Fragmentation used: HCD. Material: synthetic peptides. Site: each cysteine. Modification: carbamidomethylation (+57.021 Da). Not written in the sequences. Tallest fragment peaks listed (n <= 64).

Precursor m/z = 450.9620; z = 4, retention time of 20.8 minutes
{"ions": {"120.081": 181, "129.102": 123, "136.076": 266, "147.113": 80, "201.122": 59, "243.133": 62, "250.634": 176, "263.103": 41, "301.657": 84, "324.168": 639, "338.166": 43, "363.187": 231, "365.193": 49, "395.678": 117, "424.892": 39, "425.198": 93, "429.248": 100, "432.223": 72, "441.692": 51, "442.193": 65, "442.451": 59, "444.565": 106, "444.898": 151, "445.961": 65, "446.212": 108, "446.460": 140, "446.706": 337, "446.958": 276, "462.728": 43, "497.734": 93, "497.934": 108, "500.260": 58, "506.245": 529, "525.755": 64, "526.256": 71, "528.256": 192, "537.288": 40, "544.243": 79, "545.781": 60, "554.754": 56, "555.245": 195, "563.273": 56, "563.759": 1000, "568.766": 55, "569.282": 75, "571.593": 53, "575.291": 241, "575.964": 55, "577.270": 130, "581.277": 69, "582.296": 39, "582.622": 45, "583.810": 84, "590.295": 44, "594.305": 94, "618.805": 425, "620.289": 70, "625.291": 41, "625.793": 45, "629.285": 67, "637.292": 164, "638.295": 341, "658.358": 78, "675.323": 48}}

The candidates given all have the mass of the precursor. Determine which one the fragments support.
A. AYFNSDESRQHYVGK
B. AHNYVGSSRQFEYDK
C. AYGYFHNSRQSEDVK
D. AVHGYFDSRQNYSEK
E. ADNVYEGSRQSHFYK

Answer: D, AVHGYFDSRQNYSEK.

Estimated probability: 0.99
Fragment ions: [(120.081, "imm(F)"), (129.102, "y1-H2O+"), (136.076, "imm(Y)"), (147.113, "y1+"), (263.103, "internal-FD"), (338.166, "b6++"), (363.187, "y3+"), (365.193, "b4+"), (395.678, "b7++"), (425.198, "y10+++"), (446.460, "prec-H2O++++"), (446.706, "prec-NH3++++"), (446.958, "prec-NH3++++ 13C"), (462.728, "y7++"), (497.734, "y8-NH3++"), (500.260, "a5+"), (506.245, "y8++"), (526.256, "y4+"), (528.256, "b5+"), (544.243, "y13+++"), (554.754, "y9-H2O++"), (555.245, "y9-NH3++"), (563.759, "y9++"), (577.270, "y14+++"), (581.277, "b10++"), (629.285, "b11-H2O++"), (637.292, "y10++"), (638.295, "b11++"), (675.323, "b6+")]